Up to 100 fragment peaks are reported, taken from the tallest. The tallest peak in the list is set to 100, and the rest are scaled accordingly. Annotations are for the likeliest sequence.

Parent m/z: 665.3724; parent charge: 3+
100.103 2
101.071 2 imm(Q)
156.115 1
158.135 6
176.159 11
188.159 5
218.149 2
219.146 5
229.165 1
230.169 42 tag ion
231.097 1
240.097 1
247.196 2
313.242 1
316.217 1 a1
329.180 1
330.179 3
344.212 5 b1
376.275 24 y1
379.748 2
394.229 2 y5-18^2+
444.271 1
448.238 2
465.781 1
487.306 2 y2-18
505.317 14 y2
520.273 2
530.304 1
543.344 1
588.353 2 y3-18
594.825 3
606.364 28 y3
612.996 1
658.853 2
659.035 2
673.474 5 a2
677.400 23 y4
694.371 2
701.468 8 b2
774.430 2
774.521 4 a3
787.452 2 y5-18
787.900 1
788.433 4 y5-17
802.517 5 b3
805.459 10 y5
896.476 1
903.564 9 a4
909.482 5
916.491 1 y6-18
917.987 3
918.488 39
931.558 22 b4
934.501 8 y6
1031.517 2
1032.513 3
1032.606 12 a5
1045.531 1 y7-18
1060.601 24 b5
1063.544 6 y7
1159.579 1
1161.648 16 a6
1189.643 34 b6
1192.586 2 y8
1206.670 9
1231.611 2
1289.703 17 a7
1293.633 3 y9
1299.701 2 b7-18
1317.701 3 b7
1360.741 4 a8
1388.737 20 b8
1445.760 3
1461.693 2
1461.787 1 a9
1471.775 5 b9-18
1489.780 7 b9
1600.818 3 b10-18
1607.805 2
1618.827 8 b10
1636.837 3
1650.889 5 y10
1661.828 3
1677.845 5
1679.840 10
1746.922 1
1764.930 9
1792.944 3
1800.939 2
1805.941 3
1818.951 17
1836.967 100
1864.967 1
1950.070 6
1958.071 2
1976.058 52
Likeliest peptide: (+229.16)-NK(+229.16)TEEEQATEK(+229.16) (0.99)
PTMs: a TMT 6/10/11-plex tag on the N-terminus, a TMT 6/10/11-plex tag on K2 and a TMT 6/10/11-plex tag on K11; Calculated monoisotopic mass: 1993.0936 Da; Intensity explained: 53%; Backbone bonds with an ion: 10 of 10; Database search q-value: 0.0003; Species: Nematostella vectensis; Observed mass: 1993.095 Da; Order taken from the database: none

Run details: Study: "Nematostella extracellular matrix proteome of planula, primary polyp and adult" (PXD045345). The sample material stems from Nematostella vectensis. Sample conditions: material: decellularized mesoglea (extracellular matrix). The protein sample was treated with trypsin for digestion. Source instrument: Q Exactive.